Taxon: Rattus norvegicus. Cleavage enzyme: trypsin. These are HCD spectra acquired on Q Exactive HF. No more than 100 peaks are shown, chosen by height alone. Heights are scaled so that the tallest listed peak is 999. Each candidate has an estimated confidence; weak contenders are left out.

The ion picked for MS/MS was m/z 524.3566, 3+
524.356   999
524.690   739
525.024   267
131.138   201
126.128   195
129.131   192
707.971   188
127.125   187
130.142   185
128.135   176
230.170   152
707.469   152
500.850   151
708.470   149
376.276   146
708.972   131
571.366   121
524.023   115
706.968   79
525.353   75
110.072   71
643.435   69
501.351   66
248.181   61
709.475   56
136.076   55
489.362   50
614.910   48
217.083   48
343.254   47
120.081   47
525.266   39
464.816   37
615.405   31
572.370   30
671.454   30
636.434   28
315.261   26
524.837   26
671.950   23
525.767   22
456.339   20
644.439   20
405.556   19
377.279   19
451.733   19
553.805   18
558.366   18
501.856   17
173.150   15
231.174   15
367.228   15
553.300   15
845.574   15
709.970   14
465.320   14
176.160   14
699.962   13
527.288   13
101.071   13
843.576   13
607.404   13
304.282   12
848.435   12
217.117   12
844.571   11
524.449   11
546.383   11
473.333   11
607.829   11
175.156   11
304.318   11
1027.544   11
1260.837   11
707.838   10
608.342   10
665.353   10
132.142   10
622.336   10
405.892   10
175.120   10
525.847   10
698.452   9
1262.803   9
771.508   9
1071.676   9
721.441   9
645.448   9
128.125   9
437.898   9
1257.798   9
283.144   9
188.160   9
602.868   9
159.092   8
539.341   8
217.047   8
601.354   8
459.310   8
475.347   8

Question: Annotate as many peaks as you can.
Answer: tag reporter 126.128; tag reporter 127.125; tag reporter 128.125; tag reporter 128.135; tag reporter 129.131; tag reporter 130.142; tag reporter 131.138; tag reporter M+1 132.142; cleaved tag 230.170; cleaved tag M+1 231.174; a1 315.261; b1 343.254; y1 376.276; y1 M+1 377.279; b2 456.339; b4²⁺ 464.816; b4²⁺ M+1 465.320; y2 489.362; y5²⁺ 500.850; y5²⁺ M+1 501.351; y5²⁺ M+2 501.856; precursor³⁺ 524.356; precursor³⁺ M+1 524.690; precursor³⁺ M+2 525.024; y3 546.383; y6²⁺ 558.366; b3 571.366; b3 M+1 572.370; y7²⁺ 614.910; y4 643.435; y4 M+1 644.439; y4 M+2 645.448

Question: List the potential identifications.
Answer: (+229.16)-ILN(+0.98)K(+229.16)PGLK(+229.16) [95%]

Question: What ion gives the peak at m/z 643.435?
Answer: That peak, m/z 643.435, is y4: the last 4 residues (PGLK), charge 1+.

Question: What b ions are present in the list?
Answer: b1, b2, b3 and b4.

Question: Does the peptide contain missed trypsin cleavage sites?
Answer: None.

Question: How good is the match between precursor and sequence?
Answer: Using the theoretical m/z of 524.3548, one obtains an error of +3.4 ppm.